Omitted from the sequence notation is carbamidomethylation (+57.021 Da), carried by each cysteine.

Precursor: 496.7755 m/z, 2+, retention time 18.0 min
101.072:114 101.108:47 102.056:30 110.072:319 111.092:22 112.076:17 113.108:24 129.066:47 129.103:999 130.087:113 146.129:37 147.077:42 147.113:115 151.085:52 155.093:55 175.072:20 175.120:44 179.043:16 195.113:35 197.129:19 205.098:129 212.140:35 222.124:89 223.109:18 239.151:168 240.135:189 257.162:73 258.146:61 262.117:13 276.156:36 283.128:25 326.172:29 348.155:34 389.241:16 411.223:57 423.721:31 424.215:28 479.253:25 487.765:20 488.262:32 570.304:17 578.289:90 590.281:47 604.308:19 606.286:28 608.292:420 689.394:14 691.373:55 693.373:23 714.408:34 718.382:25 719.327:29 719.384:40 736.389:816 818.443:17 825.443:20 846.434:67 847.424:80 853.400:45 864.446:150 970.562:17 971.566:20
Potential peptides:
#1 KQPVEIEK with a sodium ion in place of a proton (+21.982 Da); the site is not settled - highly likely
Protein match: Haptoglobin (LOC100067869, F6XWM5) | Location: 188-195 | Taxon: Equus caballus | Neutral mass: 991.536 Da
Matched peaks:
m/z 129.103: y1-H2O
m/z 736.389: y6
m/z 240.135: b2-NH3
m/z 239.151: b2-H2O
m/z 864.446: y7
m/z 147.113: y1
m/z 101.072: immonium Q
m/z 130.087: y1-NH3
m/z 847.424: y7-NH3
m/z 257.162: b2
m/z 846.434: b7
m/z 258.146: y2-H2O
m/z 101.108: a1
m/z 590.281: int PVE[+21.9819]IE
m/z 276.156: y2
m/z 348.155: int PVE[+21.9819]
m/z 488.262: precursor-NH3++
m/z 423.721: b7++
m/z 102.056: immonium E
m/z 424.215: y7-NH3++
m/z 718.382: y6-H2O
m/z 487.765: precursor-H2O++
m/z 604.308: b5
m/z 818.443: a7
m/z 389.241: y3

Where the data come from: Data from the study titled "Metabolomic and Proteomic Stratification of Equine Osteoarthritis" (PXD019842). Material from Equus caballus was analysed. Conditions of this sample: material: synovial fluid; extract: native (no depletion). Proteolysis: trypsin. The instrument in this experiment was Q Exactive.